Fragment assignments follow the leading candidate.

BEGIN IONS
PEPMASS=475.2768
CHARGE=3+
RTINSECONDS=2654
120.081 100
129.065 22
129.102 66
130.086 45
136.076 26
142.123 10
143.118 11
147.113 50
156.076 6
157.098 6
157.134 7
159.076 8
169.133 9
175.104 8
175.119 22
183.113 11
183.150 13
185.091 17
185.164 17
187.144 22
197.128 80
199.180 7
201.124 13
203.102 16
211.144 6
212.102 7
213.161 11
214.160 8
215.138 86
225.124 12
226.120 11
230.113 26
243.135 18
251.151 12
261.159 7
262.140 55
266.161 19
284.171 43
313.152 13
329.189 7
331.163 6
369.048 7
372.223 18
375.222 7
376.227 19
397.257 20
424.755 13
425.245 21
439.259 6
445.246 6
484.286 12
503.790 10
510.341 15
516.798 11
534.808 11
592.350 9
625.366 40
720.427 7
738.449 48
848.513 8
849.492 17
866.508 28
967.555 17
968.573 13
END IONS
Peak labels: {"147.113": "y_1", "284.171": "y_2", "397.257": "y_3", "510.341": "y_4", "625.366": "y_5", "738.449": "y_6", "866.508": "y_7", "967.555": "y_8", "484.286": "y_8^2", "534.808": "y_9^2", "243.135": "b_2", "129.102": "y_1-18", "130.086": "y_1-17", "266.161": "y_2-18", "849.492": "y_7-17", "424.755": "y_7-18^2", "425.245": "y_7-17^2", "225.124": "b_2-18", "439.259": "b_4-18", "215.138": "a_2", "313.152": "internal TTQ-18", "331.163": "internal TTQ"}
Sequence: EIITTQIDILHK (99%)
Monoisotopic mass: 1422.8082 Da
Intensity explained: 47%

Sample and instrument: Organism of origin: Arabidopsis thaliana. The study examines how Rubisco large subunit (RbcL) in Arabidopsis is processed at its N-terminus by chloroplast aminopeptidases (MetAP1C, AMPP2) and the acetyltransferase GNAT7. It asks how disrupting this pathway affects Rubisco assembly, stimulation and stability. This dataset is a quantitative proteome analysis related to AMPP2. The sample was digested using trypsin. Instrument and fragmentation method: Orbitrap Exploris 480, HCD.